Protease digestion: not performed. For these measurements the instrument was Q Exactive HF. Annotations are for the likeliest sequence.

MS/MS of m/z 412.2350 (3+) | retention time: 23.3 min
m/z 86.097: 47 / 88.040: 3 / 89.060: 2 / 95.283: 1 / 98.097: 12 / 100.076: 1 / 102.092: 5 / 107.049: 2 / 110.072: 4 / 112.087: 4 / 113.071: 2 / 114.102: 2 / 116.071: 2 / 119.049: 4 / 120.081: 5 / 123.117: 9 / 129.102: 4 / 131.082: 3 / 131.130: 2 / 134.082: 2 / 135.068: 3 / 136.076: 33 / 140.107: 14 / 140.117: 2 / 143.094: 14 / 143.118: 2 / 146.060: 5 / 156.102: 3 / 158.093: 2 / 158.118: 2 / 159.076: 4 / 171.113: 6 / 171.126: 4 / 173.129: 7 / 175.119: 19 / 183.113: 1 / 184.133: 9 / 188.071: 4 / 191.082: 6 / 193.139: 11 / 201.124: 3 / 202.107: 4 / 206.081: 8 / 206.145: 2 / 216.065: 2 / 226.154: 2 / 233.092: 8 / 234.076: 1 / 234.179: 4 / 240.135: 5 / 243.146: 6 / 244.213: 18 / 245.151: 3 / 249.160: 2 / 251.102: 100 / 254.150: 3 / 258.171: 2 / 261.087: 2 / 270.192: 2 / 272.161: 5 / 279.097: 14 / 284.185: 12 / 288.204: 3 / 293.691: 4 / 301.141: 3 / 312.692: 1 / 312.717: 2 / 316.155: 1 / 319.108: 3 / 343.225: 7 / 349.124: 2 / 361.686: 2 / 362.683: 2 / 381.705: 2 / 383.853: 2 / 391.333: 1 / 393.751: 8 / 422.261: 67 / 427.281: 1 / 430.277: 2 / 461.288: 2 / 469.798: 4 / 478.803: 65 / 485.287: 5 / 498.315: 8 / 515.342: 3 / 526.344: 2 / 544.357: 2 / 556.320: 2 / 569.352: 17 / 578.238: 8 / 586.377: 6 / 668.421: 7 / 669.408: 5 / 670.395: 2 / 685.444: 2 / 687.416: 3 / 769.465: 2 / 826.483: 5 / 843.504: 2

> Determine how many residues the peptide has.
11 amino acid residues.

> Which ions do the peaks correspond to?
86.10 imm(L/I), 88.04 a1+, 112.09 imm(R-NH3), 131.08 int. GT-CO, 136.08 imm(Y), 143.12 int. LG-CO, 158.09 y1-NH3+, 159.08 int. GT, 171.11 int. LG, 173.13 int. TV-CO, 175.12 y1+, 183.11 int. TV-H2O, 201.12 int. TV, 251.10 a2+, 254.15 int. LGT-H2O, 258.17 y4++, 261.09 b2-H2O+, 270.19 y2-H2O+, 272.16 int. LGT, 279.10 b2+, 288.20 y2+, 293.69 y5++, 343.23 y6++, 393.75 y7++, 422.26 y8++, 427.28 y3-NH3+, 469.80 y9-H2O++, 478.80 y9++, 498.32 y4-NH3+, 515.34 y4+, 569.35 y5-NH3+, 586.38 y5+, 668.42 y6-NH3+, 685.44 y6+, 769.47 y7-NH3+, 826.48 y8-NH3+, 843.50 y8+

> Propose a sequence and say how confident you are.
DYLGTVAARLR 99%

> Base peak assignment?
The signal at m/z 251.102 corresponds to a2+, namely the first 2 residues (DY), charge 1+, minus CO.

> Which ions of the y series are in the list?
y1, y2, y4, y5, y6, y7, y8 and y9.

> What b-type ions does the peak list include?
b2.